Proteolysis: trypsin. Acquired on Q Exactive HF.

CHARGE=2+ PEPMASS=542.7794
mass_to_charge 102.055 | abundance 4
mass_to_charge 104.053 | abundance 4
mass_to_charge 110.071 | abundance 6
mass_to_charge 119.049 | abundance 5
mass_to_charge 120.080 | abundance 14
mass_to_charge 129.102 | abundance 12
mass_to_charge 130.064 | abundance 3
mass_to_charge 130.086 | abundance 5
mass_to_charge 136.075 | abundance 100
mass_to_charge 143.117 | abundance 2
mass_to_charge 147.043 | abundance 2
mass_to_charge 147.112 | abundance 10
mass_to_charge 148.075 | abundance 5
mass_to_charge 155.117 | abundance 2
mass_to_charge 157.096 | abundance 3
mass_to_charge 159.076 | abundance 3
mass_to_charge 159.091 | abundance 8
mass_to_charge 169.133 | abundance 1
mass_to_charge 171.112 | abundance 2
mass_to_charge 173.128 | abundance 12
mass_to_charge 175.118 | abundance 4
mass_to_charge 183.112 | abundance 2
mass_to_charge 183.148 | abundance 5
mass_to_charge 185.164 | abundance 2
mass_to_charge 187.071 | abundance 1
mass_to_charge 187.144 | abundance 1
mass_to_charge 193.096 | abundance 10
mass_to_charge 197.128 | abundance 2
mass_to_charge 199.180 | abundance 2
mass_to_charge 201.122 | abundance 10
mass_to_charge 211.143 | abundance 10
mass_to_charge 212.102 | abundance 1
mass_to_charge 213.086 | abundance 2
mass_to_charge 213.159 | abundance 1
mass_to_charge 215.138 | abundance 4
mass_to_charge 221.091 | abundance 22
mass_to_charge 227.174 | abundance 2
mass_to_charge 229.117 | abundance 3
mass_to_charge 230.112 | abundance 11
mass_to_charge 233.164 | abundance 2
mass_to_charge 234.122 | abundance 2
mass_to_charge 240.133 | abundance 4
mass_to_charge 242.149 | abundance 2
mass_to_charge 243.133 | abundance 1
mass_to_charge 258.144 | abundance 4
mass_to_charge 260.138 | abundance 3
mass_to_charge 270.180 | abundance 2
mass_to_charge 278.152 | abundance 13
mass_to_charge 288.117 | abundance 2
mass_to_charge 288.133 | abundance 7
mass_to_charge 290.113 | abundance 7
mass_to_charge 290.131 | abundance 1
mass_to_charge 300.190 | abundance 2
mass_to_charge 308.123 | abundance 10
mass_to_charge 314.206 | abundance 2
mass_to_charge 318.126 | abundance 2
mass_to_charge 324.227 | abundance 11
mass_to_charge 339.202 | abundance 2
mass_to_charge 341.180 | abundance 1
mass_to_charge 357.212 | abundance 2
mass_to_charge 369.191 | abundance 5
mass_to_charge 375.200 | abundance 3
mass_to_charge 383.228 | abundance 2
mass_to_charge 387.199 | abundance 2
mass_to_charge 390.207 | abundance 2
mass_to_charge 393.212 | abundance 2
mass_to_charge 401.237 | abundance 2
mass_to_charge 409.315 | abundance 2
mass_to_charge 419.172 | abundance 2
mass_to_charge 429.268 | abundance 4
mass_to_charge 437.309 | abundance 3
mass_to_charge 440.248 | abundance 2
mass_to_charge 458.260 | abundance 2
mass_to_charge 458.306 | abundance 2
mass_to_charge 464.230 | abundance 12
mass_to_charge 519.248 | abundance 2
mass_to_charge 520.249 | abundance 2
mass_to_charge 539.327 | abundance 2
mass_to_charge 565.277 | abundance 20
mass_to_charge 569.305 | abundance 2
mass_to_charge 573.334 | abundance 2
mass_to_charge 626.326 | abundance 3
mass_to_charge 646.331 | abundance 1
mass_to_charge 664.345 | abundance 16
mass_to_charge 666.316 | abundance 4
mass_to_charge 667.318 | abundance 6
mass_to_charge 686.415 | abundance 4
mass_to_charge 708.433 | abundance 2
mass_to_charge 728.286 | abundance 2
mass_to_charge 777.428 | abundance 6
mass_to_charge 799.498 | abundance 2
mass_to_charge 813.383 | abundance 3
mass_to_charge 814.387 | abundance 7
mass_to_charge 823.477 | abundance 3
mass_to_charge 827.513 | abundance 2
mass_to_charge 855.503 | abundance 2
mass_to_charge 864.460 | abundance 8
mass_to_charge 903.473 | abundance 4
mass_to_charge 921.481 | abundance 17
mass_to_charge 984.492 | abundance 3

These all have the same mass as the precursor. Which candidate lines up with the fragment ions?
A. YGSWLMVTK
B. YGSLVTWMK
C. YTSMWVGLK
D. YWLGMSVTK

YGSLVTWMK (B). b and y ions that find a matching peak: 6 for A, 10 for B, 2 for C and 3 for D.

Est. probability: 0.99
Fragment ions: 147.112 [y1], 278.152 [y2], 464.230 [y3], 565.277 [y4], 664.345 [y5], 777.428 [y6], 864.460 [y7], 921.481 [y8], 221.091 [b2], 308.123 [b3], 129.102 [y1-H2O], 130.086 [y1-NH3], 646.331 [y5-H2O], 903.473 [y8-H2O], 290.113 [b3-H2O], 193.096 [a2], 173.128 [int. SL-CO], 183.112 [int. SL-H2O], 185.164 [int. LV-CO], 201.122 [int. SL], 213.159 [int. LV], 240.133 [int. GSL-H2O], 258.144 [int. GSL], 260.138 [int. TW-CO], 288.133 [int. TW], 290.131 [int. WM-CO], 300.190 [int. SLV], 314.206 [int. LVT], 318.126 [int. WM], 357.212 [int. GSLV], 369.191 [int. VTW-H2O], 387.199 [int. VTW], 401.237 [int. SLVT], 419.172 [int. TWM], 104.053 [imm(M)], 136.075 [imm(Y)], 159.091 [imm(W)]